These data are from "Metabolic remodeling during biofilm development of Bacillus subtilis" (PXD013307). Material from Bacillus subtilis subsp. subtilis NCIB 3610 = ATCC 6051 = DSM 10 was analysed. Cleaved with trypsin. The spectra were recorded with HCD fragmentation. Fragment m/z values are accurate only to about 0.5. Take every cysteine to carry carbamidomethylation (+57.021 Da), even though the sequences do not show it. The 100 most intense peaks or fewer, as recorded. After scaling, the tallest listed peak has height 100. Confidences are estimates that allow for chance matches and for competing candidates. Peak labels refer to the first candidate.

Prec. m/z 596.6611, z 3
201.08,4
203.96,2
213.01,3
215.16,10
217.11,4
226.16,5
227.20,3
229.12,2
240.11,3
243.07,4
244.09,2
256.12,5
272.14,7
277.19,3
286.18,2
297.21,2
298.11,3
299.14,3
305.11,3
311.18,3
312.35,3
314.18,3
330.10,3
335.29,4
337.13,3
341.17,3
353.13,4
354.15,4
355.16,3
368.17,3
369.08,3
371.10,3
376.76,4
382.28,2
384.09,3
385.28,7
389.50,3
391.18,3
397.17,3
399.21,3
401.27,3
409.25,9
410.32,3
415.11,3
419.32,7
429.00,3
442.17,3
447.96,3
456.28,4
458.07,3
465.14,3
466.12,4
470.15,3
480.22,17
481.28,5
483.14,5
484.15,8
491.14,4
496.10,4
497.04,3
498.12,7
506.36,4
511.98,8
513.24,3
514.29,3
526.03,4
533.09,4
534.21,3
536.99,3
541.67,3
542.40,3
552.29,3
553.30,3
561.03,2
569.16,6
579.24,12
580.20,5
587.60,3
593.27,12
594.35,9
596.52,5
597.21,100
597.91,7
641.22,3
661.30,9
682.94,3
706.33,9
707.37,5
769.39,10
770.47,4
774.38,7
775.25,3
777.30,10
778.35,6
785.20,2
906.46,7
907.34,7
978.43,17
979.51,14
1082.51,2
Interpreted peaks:
409.25,y3
480.22,y4
593.27,y5
706.33,y6
777.30,y7
906.46,y8
256.12,b2
384.09,b3
641.22,b6
769.39,b7
385.28,b7^2
506.36,b9^2
1082.51,b10
541.67,b10^2
305.11,y2-NH3
391.18,y3-H2O
410.32,y3+i
481.28,y4+i
770.47,b7+i
778.35,y7+i
Likeliest peptide: GK(but)QGAEQIEAILASFR [doubtful]